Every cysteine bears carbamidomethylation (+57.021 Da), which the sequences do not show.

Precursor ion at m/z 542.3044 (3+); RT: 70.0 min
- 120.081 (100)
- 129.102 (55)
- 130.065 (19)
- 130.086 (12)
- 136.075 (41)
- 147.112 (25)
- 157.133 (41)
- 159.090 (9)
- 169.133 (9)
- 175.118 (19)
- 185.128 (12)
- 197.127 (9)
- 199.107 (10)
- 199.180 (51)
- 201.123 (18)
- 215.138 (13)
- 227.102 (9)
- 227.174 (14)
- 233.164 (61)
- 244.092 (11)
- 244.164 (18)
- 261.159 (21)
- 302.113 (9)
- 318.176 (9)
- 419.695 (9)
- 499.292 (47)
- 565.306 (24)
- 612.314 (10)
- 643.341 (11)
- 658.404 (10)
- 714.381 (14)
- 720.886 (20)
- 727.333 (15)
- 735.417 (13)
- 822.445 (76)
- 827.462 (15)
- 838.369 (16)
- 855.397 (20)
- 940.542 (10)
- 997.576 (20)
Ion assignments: [(147.112, "y1"), (643.341, "y5"), (714.381, "y6"), (827.462, "y7"), (940.542, "y8"), (720.886, "y12 2+"), (185.128, "b2"), (129.102, "y1-H2O"), (130.086, "y1-NH3"), (157.133, "a2"), (136.075, "imm. Y")]
Leading candidate: AIDQEKLLAYYGLK
Certainty: 0.90
Elemental formula: C76H121N17O22
Precursor mass error: +2.6 ppm
Matched intensity: 28%
Bond coverage: 6 of 13
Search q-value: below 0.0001
Taxon: Nasonia vitripennis
Residues the ladder does not order: A1-I2, D3-K6, Y10-L13

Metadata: Derived from Nasonia vitripennis. The sample was digested using trypsin. Recorded on Q Exactive HF.